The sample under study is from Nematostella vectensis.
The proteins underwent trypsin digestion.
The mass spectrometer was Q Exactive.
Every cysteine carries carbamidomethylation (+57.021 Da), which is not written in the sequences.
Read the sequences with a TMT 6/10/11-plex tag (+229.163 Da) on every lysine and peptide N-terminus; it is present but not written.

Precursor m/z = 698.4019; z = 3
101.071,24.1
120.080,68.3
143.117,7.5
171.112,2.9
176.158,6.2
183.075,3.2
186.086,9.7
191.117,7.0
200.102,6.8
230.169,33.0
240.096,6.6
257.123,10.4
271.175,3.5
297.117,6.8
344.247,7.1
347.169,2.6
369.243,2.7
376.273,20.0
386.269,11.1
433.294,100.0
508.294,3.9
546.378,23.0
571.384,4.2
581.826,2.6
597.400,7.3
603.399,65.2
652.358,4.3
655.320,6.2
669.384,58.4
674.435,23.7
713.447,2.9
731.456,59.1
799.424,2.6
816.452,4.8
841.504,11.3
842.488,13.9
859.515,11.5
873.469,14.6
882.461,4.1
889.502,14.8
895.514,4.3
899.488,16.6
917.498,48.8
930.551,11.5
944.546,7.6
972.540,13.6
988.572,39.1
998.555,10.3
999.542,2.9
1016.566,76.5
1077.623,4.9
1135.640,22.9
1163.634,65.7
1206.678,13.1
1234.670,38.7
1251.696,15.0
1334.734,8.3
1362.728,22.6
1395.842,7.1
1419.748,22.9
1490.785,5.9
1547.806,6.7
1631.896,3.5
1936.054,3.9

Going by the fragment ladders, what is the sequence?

Given a precursor m/z of 698.4019 and a charge of 3+, the neutral mass equals 2092.184 Da.

In the y series, reading runs from the C-terminus and begins at water plus a proton (19.018):
y1 376.273: +357.255 = K(+229.16)
y2 433.294: +57.021 = G
y3 546.378: +113.084 = L/I
y4 603.399: +57.021 = G
y5 674.435: +71.036 = A
y6 731.456: +57.021 = G
y7 859.515: +128.059 = Q
y8 930.551: +71.036 = A
y9 1077.623: +147.072 = F
Gap between the last y ion and the whole peptide (MH+): 1015.57 = an unassigned stretch

b-ion ladder, read starting at the N-terminus, from a single proton (1.007):
b1 386.269: +385.262 = R with the terminal +229.16
b 669.384: +283.115 = a gap that fits P + W (order open)
b 816.452: +147.068 = F
b 917.498: +101.046 = T
b 1016.566: +99.068 = V
b 1163.634: +147.068 = F
b 1234.670: +71.036 = A
b 1362.728: +128.058 = Q
b 1419.748: +57.020 = G
b 1490.785: +71.037 = A
b 1547.806: +57.021 = G
What remains between the final b ion and the whole peptide (MH+, less water)? 527.37 = an unassigned stretch

Together the steps give R[gap 283.115]FTVFAQGAGLGK, with each open stretch written as its mass. L = Leu or Ile.

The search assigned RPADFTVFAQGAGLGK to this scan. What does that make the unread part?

283.115 Da is PAD, whose residues add up to 283.117.
Total: 2092.184 Da calculated, 2092.184 Da from the precursor.

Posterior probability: 99%
Explained peaks: 101.071 (immonium Q), 120.080 (immonium F), 143.117 (GL-CO internal), 171.112 (GL internal), 186.086 (QG internal), 200.102 (AQ internal), 230.169 (tag ion), 257.123 (AQG internal), 347.169 (FAQ internal), 376.273 (y1), 386.269 (b1), 433.294 (y2), 546.378 (y3), 603.399 (y4), 652.358 (b4-NH3), 669.384 (b4), 674.435 (y5), 731.456 (y6), 799.424 (b5-NH3), 816.452 (b5), 842.488 (y7-NH3), 859.515 (y7), 889.502 (a6), 899.488 (b6-H2O), 917.498 (b6), 930.551 (y8), 988.572 (a7), 998.555 (b7-H2O), 999.542 (b7-NH3), 1016.566 (b7), 1077.623 (y9), 1135.640 (a8), 1163.634 (b8), 1206.678 (a9), 1234.670 (b9), 1334.734 (a10), 1362.728 (b10), 1419.748 (b11), 1490.785 (b12), 1547.806 (b13)